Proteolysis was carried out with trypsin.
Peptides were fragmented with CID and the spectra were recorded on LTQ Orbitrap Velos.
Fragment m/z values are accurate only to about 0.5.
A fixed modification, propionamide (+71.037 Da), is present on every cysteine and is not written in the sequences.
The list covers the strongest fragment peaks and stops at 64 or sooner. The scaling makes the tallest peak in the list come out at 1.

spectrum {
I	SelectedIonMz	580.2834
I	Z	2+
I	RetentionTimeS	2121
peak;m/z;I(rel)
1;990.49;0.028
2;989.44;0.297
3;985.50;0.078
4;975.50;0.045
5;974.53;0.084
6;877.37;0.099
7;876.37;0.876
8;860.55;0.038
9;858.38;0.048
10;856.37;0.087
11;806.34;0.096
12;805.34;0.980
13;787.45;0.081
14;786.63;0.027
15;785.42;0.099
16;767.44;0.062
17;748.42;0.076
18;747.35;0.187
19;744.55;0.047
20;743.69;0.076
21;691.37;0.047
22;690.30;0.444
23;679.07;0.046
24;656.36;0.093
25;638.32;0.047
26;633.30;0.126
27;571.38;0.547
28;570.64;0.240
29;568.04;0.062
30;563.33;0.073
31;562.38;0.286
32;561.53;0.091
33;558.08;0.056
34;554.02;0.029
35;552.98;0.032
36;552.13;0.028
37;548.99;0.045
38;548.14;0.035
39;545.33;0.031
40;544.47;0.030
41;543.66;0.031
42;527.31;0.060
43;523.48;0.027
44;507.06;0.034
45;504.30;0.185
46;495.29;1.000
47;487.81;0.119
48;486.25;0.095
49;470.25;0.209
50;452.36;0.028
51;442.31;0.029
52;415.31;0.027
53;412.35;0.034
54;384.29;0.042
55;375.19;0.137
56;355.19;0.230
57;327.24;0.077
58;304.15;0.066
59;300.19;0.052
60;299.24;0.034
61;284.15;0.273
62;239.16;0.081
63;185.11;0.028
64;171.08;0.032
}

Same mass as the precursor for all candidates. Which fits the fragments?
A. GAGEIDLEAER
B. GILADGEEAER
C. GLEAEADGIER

Answer B: GILADGEEAER. The b and y ions that match come to 11 for A, 19 for B and 11 for C.

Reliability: 99%
Fragment annotation: y2 = 304.15, y3 = 375.19, y4 = 504.30, y5 = 633.30, y6 = 690.30, y7 = 805.34, y8 = 876.37, y9 = 989.44, y9^2+ = 495.29, b2 = 171.08, b3 = 284.15, b4 = 355.19, b5 = 470.25, b6 = 527.31, b7 = 656.36, b8 = 785.42, b9 = 856.37, b10 = 985.50, y8-18 = 858.38, b7-18 = 638.32, b8-18 = 767.44, a4 = 327.24, a5 = 442.31, y4-18 or y9-18^2+ = 486.25, p-18^2+ = 571.38, y6 M+1 = 691.37, y7 M+1 = 806.34, y8 M+1 = 877.37, y9 M+1 = 990.49